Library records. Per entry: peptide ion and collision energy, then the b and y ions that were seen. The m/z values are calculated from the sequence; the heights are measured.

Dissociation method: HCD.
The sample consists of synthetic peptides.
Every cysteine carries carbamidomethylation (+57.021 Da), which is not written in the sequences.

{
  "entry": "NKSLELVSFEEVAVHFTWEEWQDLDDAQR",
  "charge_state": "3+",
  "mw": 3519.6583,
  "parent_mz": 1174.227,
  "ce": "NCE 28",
  "mz_values": [175.119,243.145,245.124,303.178,330.177,374.215,443.261,489.242,572.304,685.388,717.353,784.456,832.380,841.941,915.475,960.438,988.432,1037.966,1123.019,1146.517,1187.540,1188.081,1252.062,1275.560,1325.596,1369.112,1375.710,1404.603,1418.646,1446.747,1475.188,1539.709,1590.682,1596.251,1639.767,1691.730,1838.798,1975.857],
  "intensity_values": [682,987,164,153,679,951,686,999,434,550,849,758,615,280,317,608,720,167,256,941,229,339,255,526,368,859,272,351,775,320,493,488,553,345,752,574,364,275],
  "label": ["y1","b2","y4(2+)","y2","b3","y3","b4","y4","b5","b6","y6","b7","y7","b15(2+)","b16(2+)","y8","y15(2+)","y16(2+)","y18(2+)","y9","y19(2+)","b20(2+)","y20(2+)","y10","y21(2+)","y22(2+)","b12","y11","y23(2+)","b13","y24(2+)","y25(2+)","y12","y26(2+)","y27(2+)","y13","y14","y15"]
}

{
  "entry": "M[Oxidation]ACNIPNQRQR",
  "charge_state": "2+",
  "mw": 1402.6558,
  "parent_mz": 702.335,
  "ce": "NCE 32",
  "mz_values": [175.119,219.080,303.178,379.110,399.720,456.262,493.153,513.284,593.299,606.237,628.817,798.433],
  "intensity_values": [999,236,324,193,360,324,361,217,284,596,516,841],
  "label": ["y1","b2","y2","b3","y6(2+)","y7(2+)","b4","y8(2+)","y9(2+)","b5","y10(2+)","y6"]
}

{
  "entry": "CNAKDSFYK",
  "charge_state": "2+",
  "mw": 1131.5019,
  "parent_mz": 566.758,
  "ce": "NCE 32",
  "mz_values": [147.113,275.081,310.176,346.118,394.203,412.174,429.721,474.213,486.743,493.705,544.277,589.240,659.304,676.272,787.398,823.340,858.436,972.479,986.404],
  "intensity_values": [999,709,718,468,29,89,85,59,294,20,515,272,547,154,528,399,804,172,156],
  "label": ["y1","b2","y2","b3","y6(2+)","b7(2+)","y7(2+)","b4","y8(2+)","b8(2+)","y4","b5","y5","b6","y6","b7","y7","y8","b8"]
}

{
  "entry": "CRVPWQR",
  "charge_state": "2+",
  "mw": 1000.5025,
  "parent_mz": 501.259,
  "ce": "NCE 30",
  "mz_values": [175.119,293.658,303.178,317.139,350.173,414.203,416.207,489.257,513.260,586.310,685.378,699.340,827.398],
  "intensity_values": [926,69,55,187,85,52,296,70,41,999,492,376,444],
  "label": ["y1","y4(2+)","y2","b2","b5(2+)","b6(2+)","b3","y3","b4","y4","y5","b5","b6"]
}

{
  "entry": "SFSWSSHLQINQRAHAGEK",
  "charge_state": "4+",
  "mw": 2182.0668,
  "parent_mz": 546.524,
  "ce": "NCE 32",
  "mz_values": [147.113,235.108,322.140,333.177,404.214,501.271,505.760,530.282,559.292,621.319,626.331,650.329,682.873,751.403,786.389,794.919,838.435,931.474],
  "intensity_values": [482,316,71,111,117,124,74,81,268,161,159,999,302,253,90,188,589,92],
  "label": ["y1","b2","b3","y3","y4","y13(3+)","y9(2+)","y14(3+)","y15(3+)","y16(3+)","y11(2+)","y17(3+)","y12(2+)","y13(2+)","b13(2+)","y14(2+)","y15(2+)","y16(2+)"]
}

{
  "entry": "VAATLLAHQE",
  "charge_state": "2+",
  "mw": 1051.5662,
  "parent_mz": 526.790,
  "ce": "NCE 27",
  "mz_values": [148.060,171.113,242.150,276.119,343.198,355.695,389.235,406.219,413.178,441.738,456.282,477.256,484.215,569.366,597.299,640.403,710.383,777.462,811.431,882.468,905.520,953.505],
  "intensity_values": [41,999,309,85,154,45,6,39,336,46,90,12,428,45,604,16,449,23,502,912,9,352],
  "label": ["y1","b2","b3","y2","b4","y6(2+)","b8(2+)","y7(2+)","y3","y8(2+)","b5","y9(2+)","y4","b6","y5","b7","y6","b8","y7","y8","b9","y9"]
}

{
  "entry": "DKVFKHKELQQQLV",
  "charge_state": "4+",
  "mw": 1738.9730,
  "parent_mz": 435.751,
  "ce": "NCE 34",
  "mz_values": [118.086,231.170,244.129,309.684,338.191,343.198,374.880,375.885,378.214,417.579,418.572,461.258,490.266,499.624,503.944,506.782,561.817,563.324,627.354,691.383,755.412,755.420,883.515,1012.557],
  "intensity_values": [999,106,305,10,45,256,15,34,45,44,271,628,101,28,102,54,76,119,384,284,141,141,26,18],
  "label": ["y1","y2","b2","b5(2+)","b8(3+)","b3","y9(3+)","b9(3+)","b6(2+)","y10(3+)","b10(3+)","b11(3+)","b4","y12(3+)","b12(3+)","b8(2+)","y9(2+)","b9(2+)","b10(2+)","b11(2+)","b12(2+)","b6","b7","b8"]
}

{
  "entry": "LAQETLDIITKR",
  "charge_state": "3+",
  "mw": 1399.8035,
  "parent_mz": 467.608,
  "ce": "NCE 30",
  "mz_values": [175.119,185.128,259.176,303.214,313.187,315.719,373.232,404.262,429.774,480.298,517.346,544.819,608.848,630.430,644.367,745.457,771.388,858.541,959.588,1088.631],
  "intensity_values": [169,483,69,44,111,190,127,332,154,363,335,546,687,236,999,258,60,91,168,116],
  "label": ["y1","b2","y4(2+)","y2","b3","y5(2+)","y6(2+)","y3","y7(2+)","y8(2+)","y4","y9(2+)","y10(2+)","y5","y11(2+)","y6","b7","y7","y8","y9"]
}

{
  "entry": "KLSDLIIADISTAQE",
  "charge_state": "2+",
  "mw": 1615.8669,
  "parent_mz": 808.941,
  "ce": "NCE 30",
  "mz_values": [148.060,242.186,276.119,329.218,347.156,392.252,427.771,444.245,448.204,485.284,535.236,541.826,557.329,585.342,635.866,648.320,670.413,735.414,763.347,783.497,834.384,854.535,947.468,969.562,1082.646,1169.678,1270.725,1341.762,1469.821],
  "intensity_values": [106,62,999,50,278,104,76,142,146,284,160,177,270,90,8,45,754,6,11,529,38,294,32,774,358,158,78,167,9],
  "label": ["y1","b2","y2","b3","y3","b7(2+)","b8(2+)","b4","y4","b9(2+)","y5","b10(2+)","b5","b11(2+)","b12(2+)","y6","b6","b14(2+)","y7","b7","y8","b8","y9","b9","b10","b11","b12","b13","b14"]
}

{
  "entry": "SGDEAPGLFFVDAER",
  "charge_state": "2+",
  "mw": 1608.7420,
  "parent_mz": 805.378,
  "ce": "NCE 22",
  "mz_values": [145.061,175.119,260.088,304.162,375.199,389.130,460.167,490.226,557.220,575.798,589.294,611.317,614.242,675.838,727.326,733.352,736.362,761.862,874.394,883.431,996.515,1021.463,1053.536,1120.531,1150.589,1221.626,1235.558,1306.595,1350.669,1435.638],
  "intensity_values": [7,19,127,14,34,101,647,81,33,419,55,113,17,14,124,9,123,3,62,185,22,22,49,27,999,63,6,5,6,5],
  "label": ["b2","y1","b3","y2","y3","b4","b5","y4","b6","y10(2+)","y5","y11(2+)","b7","y12(2+)","b8","y13(2+)","y6","y14(2+)","b9","y7","y8","b10","y9","b11","y10","y11","b12","b13","y12","b14"]
}